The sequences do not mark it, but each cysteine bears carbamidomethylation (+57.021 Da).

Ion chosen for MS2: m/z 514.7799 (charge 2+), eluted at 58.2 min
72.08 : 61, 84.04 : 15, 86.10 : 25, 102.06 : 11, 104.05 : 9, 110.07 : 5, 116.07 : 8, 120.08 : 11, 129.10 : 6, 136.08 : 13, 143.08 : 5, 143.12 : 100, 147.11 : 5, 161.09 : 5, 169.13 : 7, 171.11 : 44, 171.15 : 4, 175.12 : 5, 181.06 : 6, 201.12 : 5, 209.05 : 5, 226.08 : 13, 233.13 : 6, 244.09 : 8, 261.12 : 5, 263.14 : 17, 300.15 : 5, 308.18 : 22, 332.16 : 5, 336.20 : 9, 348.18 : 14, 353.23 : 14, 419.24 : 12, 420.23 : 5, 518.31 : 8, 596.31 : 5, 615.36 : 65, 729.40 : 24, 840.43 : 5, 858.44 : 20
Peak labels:
y2 263.14
y3 419.24
y4 518.31
y5 615.36
y5 2+ 308.18
y6 729.40
y7 858.44
b2 171.11
b3 300.15
y7-H2O 840.43
a2 143.12
internal EN-H2O 226.08
internal EN 244.09
internal PVR 353.23
imm(V) 72.08
imm(E-H2O) 84.04
imm(E) 102.06
imm(F) 120.08
Interpretation: AVENPVRPF, very strong, 99%
Mods: none; Elemental formula: C47H73N13O13; Calculated monoisotopic mass: 1027.5451 Da; Precursor error: +0.2 ppm; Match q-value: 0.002; Observed mass: 1027.545 Da; Termini: one end was not made by the enzyme; Order not fixed by the main ion series: A1-V2, P8-F9

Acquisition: Conditions of this sample: organism: human gut metagenome; material: feces. The enzyme used for digestion was trypsin. Tandem mass spectra were obtained on Q Exactive HF.